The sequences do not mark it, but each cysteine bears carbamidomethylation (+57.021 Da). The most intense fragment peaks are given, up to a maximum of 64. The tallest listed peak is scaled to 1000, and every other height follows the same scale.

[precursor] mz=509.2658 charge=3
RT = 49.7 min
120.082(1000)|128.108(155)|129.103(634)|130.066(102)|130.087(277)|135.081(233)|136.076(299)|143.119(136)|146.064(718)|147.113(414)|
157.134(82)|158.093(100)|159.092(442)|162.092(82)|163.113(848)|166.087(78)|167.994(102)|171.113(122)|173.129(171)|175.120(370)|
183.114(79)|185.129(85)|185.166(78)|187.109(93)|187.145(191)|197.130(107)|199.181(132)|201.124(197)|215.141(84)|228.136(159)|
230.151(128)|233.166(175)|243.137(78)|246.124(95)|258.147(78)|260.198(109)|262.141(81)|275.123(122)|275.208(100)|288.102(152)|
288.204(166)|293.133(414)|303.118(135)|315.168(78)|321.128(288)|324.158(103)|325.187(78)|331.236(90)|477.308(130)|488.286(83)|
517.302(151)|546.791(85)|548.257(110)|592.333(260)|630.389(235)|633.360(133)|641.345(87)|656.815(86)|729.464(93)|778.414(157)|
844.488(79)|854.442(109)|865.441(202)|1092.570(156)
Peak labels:
120.082 F immonium
129.103 y1-H2O
130.087 y1-NH3
143.119 IG-CO internal
146.064 a1
147.113 y1
159.092 W immonium
171.113 IG internal
173.129 LS-CO internal
183.114 LS-H2O internal
201.124 LS internal
228.136 IGG internal
230.151 y4-H2O 2+
258.147 GLS internal
275.208 y2
293.133 a2
303.118 b2-H2O
315.168 GGLS internal
321.128 b2
477.308 y4
546.791 y10 2+
548.257 b5
592.333 y5
778.414 y6
865.441 y7
1092.570 y10
Rank 1: [+26.0157]-M[+15.9949]FIGGLSWDTTKK (confidence 85%); alternatively anything else (confidence 15%)
PTMs: an acetaldehyde adduct on the N-terminus and oxidation on M1
Explained intensity: 55%
Bond coverage: 9 of 12
From protein: Heterogeneous nuclear ribonucleoprotein D0 (HNRNPD, Q14103)
Residues: 99-111
Taxon: Homo sapiens
Observed mass: 1524.776 Da

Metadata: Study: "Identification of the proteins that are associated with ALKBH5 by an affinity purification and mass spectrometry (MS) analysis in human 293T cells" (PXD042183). The origin of the sample is Homo sapiens. Recorded for this sample: strain: HEK293T; material: nuclear extract; genotype: overexpression of HA-tagged ALKBH5; treatment: anti-HA affinity purification (bait HA-ALKBH5); medium: DMEM with 10% fetal bovine serum; extract: anti-HA immunoprecipitate, in-gel. Digest: trypsin. Spectra were acquired by HCD fragmentation; the instrument was Q Exactive.